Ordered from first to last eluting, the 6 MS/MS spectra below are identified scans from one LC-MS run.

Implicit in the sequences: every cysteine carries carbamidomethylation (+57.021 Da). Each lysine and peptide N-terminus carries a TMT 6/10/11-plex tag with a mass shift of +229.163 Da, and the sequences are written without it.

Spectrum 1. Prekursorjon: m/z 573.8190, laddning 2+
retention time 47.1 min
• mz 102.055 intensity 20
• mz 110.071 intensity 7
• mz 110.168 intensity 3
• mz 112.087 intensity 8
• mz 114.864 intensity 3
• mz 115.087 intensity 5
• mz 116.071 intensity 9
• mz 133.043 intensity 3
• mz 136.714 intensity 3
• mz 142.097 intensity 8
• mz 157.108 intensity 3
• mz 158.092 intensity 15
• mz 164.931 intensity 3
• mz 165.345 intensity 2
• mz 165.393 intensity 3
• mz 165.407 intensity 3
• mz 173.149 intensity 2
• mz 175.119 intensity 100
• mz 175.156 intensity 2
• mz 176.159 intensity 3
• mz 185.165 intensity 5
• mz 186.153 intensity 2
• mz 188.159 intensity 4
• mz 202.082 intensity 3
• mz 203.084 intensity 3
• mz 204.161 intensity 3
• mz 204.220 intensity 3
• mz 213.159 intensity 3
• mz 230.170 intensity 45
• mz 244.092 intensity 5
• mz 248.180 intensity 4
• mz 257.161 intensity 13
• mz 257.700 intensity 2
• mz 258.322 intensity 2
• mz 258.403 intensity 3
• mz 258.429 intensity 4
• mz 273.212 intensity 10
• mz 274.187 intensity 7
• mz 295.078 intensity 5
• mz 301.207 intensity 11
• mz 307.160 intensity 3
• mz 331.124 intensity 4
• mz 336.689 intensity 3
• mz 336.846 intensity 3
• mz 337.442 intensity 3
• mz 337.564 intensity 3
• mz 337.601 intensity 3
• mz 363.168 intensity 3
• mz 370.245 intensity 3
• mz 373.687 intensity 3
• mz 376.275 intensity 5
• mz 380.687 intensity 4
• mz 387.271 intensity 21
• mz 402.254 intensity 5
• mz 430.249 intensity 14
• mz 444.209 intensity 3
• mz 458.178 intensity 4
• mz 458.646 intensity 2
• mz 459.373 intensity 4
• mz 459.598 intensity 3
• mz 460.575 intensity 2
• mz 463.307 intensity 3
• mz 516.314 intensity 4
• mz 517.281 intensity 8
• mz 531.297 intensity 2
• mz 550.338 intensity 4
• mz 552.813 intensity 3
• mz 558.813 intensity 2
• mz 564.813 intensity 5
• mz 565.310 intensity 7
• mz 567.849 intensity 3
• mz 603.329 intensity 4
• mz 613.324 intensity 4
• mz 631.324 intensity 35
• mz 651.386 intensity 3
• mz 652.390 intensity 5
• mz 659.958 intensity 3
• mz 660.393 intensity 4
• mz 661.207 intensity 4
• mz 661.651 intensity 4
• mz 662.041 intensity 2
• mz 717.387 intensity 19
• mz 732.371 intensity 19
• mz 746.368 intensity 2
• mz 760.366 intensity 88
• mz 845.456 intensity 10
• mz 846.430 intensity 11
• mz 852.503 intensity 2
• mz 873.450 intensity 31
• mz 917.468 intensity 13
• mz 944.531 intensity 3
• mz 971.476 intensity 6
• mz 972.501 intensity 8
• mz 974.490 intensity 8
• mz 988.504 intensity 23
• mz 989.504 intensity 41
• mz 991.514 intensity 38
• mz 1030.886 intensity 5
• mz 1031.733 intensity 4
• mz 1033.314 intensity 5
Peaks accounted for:
175.119 → y1
274.187 → y2
387.271 → y3
516.314 → y4
717.387 → y6
846.430 → y7
301.207 → b1
430.249 → b2
517.281 → b3
631.324 → b4
760.366 → b5
873.450 → b6
157.108 → y1-H2O
158.092 → y1-NH3
257.161 → y2-NH3
370.245 → y3-NH3
273.212 → a1
402.254 → a2
603.329 → a4
732.371 → a5
845.456 → a6
564.813 → prec-H2O 2+
565.310 → prec-NH3 2+
185.165 → int(LV-CO)
202.082 → int(SN)
213.159 → int(LV)
244.092 → int(NE)
331.124 → int(ESN)
444.209 → int(SNEL)
102.055 → immonium E
112.087 → immonium R-NH3
230.170 → intact tag
Assignment: AESNELVR 99%
Theoretical neutral mass: 1145.6243 Da
Mass error: -0.8 ppm
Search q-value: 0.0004
Protein match: Transmembrane prolyl 4-hydroxylase (P4htm, Q8BG58)
Position in protein: 267-274
Organism: Mus musculus
Measured neutral mass: 1145.623 Da
Residues whose order the peaks leave open: none

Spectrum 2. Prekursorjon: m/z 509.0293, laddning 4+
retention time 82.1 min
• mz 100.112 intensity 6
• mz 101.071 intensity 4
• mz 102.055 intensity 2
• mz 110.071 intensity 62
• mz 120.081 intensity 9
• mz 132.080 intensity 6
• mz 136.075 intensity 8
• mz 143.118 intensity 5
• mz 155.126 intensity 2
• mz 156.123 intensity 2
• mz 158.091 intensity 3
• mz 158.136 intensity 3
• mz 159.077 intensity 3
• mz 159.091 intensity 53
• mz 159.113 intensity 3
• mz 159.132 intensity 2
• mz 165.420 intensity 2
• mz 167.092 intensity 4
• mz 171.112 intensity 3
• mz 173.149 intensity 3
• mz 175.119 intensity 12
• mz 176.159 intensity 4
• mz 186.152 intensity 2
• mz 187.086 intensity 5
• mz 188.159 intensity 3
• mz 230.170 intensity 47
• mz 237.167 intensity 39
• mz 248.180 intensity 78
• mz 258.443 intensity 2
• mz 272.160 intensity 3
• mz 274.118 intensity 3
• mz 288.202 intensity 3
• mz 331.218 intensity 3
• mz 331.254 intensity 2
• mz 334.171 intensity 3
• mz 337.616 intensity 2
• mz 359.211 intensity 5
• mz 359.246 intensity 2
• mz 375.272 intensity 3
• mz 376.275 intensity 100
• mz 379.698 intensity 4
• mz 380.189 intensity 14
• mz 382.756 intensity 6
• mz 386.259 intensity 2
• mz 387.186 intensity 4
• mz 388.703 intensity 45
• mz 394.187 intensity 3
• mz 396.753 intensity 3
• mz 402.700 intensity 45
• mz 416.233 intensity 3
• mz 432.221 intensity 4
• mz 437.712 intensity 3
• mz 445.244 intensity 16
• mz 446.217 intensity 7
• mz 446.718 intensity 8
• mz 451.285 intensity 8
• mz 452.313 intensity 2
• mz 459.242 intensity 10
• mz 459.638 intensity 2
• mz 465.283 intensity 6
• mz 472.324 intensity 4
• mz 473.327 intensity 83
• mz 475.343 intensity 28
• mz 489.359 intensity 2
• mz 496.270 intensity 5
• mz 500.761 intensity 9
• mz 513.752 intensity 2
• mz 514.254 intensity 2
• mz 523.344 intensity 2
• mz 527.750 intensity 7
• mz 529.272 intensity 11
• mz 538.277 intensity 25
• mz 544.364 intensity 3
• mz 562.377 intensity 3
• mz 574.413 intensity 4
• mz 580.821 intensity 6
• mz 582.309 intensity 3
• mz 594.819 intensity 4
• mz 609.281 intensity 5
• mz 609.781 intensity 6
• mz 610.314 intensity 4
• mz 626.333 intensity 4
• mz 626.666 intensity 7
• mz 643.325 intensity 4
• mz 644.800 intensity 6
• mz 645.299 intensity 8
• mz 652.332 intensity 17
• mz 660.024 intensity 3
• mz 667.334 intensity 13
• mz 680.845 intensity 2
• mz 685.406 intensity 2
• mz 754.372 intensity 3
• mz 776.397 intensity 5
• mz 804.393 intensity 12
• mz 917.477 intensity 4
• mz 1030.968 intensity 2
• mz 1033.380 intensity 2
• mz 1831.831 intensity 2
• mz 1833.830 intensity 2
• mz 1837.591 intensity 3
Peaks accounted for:
376.275 → y1
473.327 → y2
237.167 → y2 2+
544.364 → y3
359.211 → b1
496.270 → b2
610.314 → b3
667.334 → b4
334.171 → b4 2+
804.393 → b5
402.700 → b5 2+
917.477 → b6
459.242 → b6 2+
538.277 → b8 2+
594.819 → b9 2+
652.332 → b10 2+
359.246 → y1-NH3
394.187 → b5-NH3 2+
500.761 → b7-H2O 2+
529.272 → b8-H2O 2+
643.325 → b10-H2O 2+
331.218 → a1
776.397 → a5
143.118 → int(GI-CO)
159.077 → int(TG)
171.112 → int(GI)
272.160 → int(ITG)
387.186 → int(TGID)
102.055 → immonium E
110.071 → immonium H
159.091 → immonium W
230.170 → intact tag
Assignment: EHNGHITGIDWAPK 99%
Theoretical neutral mass: 2032.0896 Da
Mass error: -0.7 ppm
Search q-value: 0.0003
Measured neutral mass: 2032.088 Da
Residues whose order the peaks leave open: T7-G8

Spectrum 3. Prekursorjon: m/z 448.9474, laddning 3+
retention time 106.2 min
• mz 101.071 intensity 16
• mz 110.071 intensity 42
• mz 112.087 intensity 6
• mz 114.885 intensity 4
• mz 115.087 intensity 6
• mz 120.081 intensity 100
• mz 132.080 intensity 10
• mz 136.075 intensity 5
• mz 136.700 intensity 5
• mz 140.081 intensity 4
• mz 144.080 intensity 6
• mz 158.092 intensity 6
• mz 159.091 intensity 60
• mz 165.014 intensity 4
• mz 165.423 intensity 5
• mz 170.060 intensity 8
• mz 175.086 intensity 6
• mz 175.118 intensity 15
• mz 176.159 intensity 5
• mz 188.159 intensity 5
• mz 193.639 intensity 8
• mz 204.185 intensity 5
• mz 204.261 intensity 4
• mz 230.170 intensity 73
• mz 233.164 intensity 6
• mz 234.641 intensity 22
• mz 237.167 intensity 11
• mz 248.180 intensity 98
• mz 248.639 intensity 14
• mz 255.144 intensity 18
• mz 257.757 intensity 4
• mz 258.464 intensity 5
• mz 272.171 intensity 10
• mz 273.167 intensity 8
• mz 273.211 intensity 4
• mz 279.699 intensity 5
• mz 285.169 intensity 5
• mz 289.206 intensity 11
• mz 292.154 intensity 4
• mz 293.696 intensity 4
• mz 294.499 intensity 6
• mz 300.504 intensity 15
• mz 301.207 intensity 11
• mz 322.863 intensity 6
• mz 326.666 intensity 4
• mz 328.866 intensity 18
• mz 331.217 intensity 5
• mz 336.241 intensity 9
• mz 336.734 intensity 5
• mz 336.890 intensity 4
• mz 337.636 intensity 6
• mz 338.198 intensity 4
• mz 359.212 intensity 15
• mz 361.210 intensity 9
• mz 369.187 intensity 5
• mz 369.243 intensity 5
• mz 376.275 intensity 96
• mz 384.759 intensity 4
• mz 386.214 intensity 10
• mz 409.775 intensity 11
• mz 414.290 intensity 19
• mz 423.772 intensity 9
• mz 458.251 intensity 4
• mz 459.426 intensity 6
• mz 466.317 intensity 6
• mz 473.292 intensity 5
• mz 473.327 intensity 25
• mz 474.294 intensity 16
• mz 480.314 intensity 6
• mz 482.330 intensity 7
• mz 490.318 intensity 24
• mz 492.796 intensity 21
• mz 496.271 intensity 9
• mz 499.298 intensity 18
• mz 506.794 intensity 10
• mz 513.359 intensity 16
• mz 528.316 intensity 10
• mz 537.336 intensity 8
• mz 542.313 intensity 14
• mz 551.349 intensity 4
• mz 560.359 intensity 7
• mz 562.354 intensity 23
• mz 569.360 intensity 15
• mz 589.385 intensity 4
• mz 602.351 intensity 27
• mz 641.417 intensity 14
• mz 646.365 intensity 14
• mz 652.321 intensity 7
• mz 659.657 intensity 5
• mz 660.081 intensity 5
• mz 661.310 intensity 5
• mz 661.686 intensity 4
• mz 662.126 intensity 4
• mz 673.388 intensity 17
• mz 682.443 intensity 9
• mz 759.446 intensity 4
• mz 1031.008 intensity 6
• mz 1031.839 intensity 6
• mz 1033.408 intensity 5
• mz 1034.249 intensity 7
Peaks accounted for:
175.118 → y1
272.171 → y2
386.214 → y3
499.298 → y4
646.365 → y5
759.446 → y6
193.639 → b1 2+
293.696 → b3 2+
423.772 → b5 2+
480.314 → b6 2+
537.336 → b7 2+
158.092 → y1-NH3
255.144 → y2-NH3
369.187 → y3-NH3
482.330 → b2-NH3
569.360 → b3-NH3
682.443 → b4-NH3
112.087 → immonium R-NH3
120.081 → immonium F
230.170 → intact tag
Assignment: RLSLFLNPR 99%
Theoretical neutral mass: 1343.8240 Da
Mass error: -2.7 ppm
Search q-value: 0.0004
Protein match: Myeloid differentiation primary response protein MyD88 (Myd88, P22366)
Position in protein: 32-40
Organism: Mus musculus
Measured neutral mass: 1343.820 Da
Residues whose order the peaks leave open: L2-S3

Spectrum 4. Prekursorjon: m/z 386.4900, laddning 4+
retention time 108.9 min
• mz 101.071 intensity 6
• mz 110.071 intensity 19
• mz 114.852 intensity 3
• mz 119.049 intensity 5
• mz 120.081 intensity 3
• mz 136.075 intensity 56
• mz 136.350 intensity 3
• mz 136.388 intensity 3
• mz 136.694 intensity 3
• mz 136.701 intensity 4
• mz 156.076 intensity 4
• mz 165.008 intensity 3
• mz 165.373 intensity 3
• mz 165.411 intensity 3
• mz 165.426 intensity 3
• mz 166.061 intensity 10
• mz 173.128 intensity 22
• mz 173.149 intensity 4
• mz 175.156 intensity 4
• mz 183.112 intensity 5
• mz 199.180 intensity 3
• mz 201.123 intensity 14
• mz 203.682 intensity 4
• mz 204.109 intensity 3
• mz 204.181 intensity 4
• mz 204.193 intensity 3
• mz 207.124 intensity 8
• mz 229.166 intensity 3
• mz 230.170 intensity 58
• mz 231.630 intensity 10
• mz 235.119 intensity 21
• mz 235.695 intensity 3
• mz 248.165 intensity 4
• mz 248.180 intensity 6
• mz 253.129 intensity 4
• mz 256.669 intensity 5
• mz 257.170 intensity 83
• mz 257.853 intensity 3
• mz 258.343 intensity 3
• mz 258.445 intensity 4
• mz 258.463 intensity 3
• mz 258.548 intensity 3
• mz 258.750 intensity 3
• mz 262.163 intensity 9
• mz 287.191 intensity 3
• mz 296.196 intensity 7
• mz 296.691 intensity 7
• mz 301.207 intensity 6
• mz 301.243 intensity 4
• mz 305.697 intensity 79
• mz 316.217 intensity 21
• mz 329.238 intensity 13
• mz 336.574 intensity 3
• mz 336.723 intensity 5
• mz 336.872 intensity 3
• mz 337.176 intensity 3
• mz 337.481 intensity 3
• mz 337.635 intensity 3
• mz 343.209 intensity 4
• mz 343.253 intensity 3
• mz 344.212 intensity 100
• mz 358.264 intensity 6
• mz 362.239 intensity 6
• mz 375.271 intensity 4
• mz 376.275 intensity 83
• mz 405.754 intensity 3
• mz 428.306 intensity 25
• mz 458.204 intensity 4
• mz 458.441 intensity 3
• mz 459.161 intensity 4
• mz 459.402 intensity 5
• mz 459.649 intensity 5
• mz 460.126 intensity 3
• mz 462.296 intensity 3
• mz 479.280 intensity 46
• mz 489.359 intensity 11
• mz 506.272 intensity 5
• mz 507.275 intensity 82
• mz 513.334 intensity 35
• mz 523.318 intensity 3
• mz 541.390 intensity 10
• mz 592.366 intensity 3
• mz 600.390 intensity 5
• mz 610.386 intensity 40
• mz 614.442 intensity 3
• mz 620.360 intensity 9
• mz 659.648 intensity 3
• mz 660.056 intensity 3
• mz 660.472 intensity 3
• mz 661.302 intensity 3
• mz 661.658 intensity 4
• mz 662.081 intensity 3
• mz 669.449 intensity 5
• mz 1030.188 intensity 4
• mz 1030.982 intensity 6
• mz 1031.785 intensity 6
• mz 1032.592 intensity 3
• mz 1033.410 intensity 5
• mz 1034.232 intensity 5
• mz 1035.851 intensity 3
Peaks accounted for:
376.275 → y1
513.334 → y2
257.170 → y2 2+
610.386 → y3
305.697 → y3 2+
362.239 → y4 2+
405.754 → y5 2+
462.296 → y6 2+
344.212 → b1
507.275 → b2
620.360 → b3
358.264 → y1-H2O
316.217 → a1
479.280 → a2
592.366 → a3
173.128 → int(LS-CO)
183.112 → int(LS-H2O)
201.123 → int(LS)
207.124 → int(PH-CO)
235.119 → int(PH)
110.071 → immonium H
136.075 → immonium Y
230.170 → intact tag
Assignment: NYLLSLPHK 99%
Theoretical neutral mass: 1541.9335 Da
Mass error: -1.7 ppm
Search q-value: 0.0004
Protein match: Mitogen-activated protein kinase 1 (Mapk1, P63085)
Position in protein: 260-268
Organism: Mus musculus
Measured neutral mass: 1541.931 Da
Residues whose order the peaks leave open: none

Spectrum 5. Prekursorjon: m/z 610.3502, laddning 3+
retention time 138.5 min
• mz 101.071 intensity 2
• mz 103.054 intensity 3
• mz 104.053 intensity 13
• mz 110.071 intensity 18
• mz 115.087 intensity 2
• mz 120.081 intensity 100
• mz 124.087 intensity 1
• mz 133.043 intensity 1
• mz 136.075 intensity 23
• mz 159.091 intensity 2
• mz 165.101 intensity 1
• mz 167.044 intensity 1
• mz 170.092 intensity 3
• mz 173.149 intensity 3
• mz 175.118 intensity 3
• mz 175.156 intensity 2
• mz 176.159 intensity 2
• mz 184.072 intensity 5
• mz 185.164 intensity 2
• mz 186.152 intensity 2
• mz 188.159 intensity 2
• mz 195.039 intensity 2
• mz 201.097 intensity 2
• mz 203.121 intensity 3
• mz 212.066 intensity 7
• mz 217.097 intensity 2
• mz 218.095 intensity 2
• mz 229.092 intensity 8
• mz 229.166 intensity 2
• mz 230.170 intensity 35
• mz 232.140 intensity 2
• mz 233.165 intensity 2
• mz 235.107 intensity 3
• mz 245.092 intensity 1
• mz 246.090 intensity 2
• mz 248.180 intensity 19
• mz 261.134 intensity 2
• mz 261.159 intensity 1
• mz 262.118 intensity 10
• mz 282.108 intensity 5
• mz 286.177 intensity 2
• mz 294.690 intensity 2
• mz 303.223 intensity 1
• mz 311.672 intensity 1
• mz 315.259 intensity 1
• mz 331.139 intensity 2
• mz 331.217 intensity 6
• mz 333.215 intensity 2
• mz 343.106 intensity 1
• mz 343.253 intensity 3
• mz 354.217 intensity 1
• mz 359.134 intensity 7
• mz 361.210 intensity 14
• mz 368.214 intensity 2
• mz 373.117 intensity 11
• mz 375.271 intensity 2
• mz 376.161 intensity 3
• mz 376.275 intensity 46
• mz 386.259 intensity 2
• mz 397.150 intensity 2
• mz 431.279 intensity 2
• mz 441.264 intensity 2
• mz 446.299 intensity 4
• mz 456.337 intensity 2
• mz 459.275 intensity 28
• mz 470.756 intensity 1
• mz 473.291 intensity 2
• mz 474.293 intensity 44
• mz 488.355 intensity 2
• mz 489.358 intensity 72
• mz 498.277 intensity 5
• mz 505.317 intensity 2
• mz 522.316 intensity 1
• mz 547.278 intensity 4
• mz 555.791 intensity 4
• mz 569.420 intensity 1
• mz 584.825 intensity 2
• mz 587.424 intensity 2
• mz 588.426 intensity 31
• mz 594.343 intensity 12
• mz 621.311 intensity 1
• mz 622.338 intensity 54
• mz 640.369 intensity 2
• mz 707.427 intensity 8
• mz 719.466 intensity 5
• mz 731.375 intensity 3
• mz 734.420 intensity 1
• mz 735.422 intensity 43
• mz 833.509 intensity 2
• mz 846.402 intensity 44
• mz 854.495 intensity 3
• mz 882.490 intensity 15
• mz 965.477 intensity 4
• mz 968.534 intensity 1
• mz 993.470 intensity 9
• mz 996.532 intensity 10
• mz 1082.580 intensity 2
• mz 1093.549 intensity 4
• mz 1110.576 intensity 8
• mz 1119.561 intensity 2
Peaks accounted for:
376.275 → y1
489.358 → y2
588.426 → y3
719.466 → y4
833.509 → y5
331.217 → b1
459.275 → b2
622.338 → b3
735.422 → b4
882.490 → b5
996.532 → b6
1110.576 → b7
441.264 → b2-H2O
1093.549 → b7-NH3
303.223 → a1
431.279 → a2
594.343 → a3
707.427 → a4
854.495 → a5
968.534 → a6
1082.580 → a7
201.097 → int(NN-CO)
218.095 → int(NM-CO)
229.092 → int(NN)
233.165 → int(IF-CO)
246.090 → int(NM)
261.159 → int(IF)
262.118 → int(FN)
376.161 → int(FNN)
101.071 → immonium Q
104.053 → immonium M
120.081 → immonium F
136.075 → immonium Y
230.170 → intact tag
Assignment: TQYIFNNMVLK 99%
Theoretical neutral mass: 1828.0323 Da
Mass error: -1.9 ppm
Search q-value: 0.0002
Protein match: Alpha-mannosidase 2 (Man2a1, P27046)
Position in protein: 191-201
Organism: Mus musculus
Measured neutral mass: 1828.029 Da
Residues whose order the peaks leave open: none

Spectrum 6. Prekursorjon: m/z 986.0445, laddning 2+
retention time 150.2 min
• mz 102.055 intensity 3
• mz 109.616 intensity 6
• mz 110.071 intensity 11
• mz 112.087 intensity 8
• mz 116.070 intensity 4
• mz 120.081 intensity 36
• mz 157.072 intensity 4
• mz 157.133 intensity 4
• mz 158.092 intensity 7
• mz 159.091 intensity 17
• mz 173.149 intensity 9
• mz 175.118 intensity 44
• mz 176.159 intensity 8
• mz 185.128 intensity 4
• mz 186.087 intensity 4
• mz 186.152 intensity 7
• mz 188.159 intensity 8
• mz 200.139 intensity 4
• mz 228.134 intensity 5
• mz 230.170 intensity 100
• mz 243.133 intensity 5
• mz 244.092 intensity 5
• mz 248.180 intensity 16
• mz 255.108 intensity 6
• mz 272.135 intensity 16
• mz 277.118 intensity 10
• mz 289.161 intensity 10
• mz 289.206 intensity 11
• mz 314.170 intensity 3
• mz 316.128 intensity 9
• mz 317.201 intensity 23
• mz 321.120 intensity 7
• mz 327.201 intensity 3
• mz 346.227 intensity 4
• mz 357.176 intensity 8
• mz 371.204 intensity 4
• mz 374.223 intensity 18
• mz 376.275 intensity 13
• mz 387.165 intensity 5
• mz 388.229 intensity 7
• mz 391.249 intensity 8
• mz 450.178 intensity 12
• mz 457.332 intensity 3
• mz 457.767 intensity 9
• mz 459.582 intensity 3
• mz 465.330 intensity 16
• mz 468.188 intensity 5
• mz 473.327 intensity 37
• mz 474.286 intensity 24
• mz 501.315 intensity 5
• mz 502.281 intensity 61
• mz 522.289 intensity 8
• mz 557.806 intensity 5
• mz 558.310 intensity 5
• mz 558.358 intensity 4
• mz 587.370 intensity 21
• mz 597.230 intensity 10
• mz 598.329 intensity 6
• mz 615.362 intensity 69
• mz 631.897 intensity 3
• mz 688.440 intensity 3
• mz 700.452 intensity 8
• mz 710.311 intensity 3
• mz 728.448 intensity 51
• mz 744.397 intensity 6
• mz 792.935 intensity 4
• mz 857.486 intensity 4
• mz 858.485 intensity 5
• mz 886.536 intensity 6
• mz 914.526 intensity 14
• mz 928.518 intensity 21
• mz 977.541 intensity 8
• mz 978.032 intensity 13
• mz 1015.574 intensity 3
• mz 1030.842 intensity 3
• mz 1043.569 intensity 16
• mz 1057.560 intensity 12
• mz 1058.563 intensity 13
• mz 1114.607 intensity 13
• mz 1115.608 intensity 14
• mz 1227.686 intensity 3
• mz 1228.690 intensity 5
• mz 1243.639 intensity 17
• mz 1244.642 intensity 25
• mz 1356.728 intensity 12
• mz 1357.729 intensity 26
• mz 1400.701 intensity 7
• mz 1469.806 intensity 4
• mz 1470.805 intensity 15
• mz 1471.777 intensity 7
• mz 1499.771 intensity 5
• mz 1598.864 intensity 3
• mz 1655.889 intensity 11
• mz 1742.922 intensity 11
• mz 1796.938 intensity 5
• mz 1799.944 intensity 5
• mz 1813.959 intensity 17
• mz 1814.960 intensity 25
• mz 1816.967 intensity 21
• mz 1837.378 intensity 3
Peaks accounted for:
175.118 → y1
289.161 → y2
388.229 → y3
501.315 → y4
744.397 → y6
857.486 → y7
928.518 → y8
1057.560 → y9
1243.639 → y10
1469.806 → y12
317.201 → b1
374.223 → b2
502.281 → b3
615.362 → b4
728.448 → b5
914.526 → b6
1043.569 → b7
1114.607 → b8
1227.686 → b9
1356.728 → b10
158.092 → y1-NH3
272.135 → y2-NH3
371.204 → y3-NH3
289.206 → a1
346.227 → a2
474.286 → a3
587.370 → a4
700.452 → a5
886.536 → a6
1015.574 → a7
157.133 → int(AL-CO)
185.128 → int(AL)
186.087 → int(GQ)
200.139 → int(NL-CO)
228.134 → int(NL)
243.133 → int(LE)
244.092 → int(EN)
314.170 → int(EAL)
316.128 → int(WE)
327.201 → int(NLV)
357.176 → int(LEN)
387.165 → int(WEA)
102.055 → immonium E
112.087 → immonium R-NH3
159.091 → immonium W
230.170 → intact tag
858.485 → y7 iso1
1058.563 → y9 iso1
1115.608 → b8 iso1
1228.690 → b9 iso1
1244.642 → y10 iso1
Assignment: SGQLLWEALENLVNR 99%
Theoretical neutral mass: 1970.0788 Da
Mass error: -2.2 ppm
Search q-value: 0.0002
Protein match: Inverted formin-2 (Inf2, Q0GNC1)
Position in protein: 307-321
Organism: Mus musculus
Measured neutral mass: 1970.074 Da
Residues whose order the peaks leave open: none

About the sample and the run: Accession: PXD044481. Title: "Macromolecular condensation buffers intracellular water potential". organism=Mus musculus. Experimental condition: material: primary lung fibroblasts; tmt channels: control, hypoosmotic, hyperosmotic, low temperature, high temperature (duplicates) mixed in one run. Proteins were subjected to digestion with trypsin. Instrument and fragmentation method: Q Exactive, HCD.